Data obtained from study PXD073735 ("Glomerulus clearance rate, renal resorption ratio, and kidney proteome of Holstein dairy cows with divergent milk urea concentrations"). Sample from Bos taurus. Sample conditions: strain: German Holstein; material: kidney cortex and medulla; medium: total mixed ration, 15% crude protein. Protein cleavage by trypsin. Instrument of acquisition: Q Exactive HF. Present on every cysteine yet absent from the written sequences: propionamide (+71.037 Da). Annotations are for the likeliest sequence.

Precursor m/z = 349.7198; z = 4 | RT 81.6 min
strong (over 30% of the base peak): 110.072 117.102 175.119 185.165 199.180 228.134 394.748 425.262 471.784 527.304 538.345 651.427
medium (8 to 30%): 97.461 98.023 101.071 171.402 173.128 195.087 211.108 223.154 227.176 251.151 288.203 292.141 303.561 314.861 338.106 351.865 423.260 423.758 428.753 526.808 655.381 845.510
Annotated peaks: 175.119 -> y1 +R, 288.203 -> y2 +L, 425.262 -> y3 +H, 538.345 -> y4 +I, 651.427 -> y5 +L, 394.748 -> y6++ +H, 845.510 -> y7 +G, 423.260 -> y7++, 471.784 -> y8++ +P, 314.861 -> y8+++, 227.176 -> b2 +II, 527.304 -> y9-NH3++, 199.180 -> a2, 195.087 -> int(GH), 223.154 -> int(HL-CO), 228.134 -> int(VQ), 251.151 -> int(HL), 292.141 -> int(PGH), 101.071 -> Imm-Q, 110.072 -> Imm-H
Proposed peptides:
  IIVQPGHLIHLR | 99%
Mods: none
Formula: C65H110N20O14
Precursor mass error: -0.7 ppm
Cleavages seen: 9 of 11
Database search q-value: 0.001
Protein's organism: Bos taurus
Precursor neutral mass: 1394.850 Da
Termini: one end was not made by the enzyme
Order not shown by the fragments: V3-Q4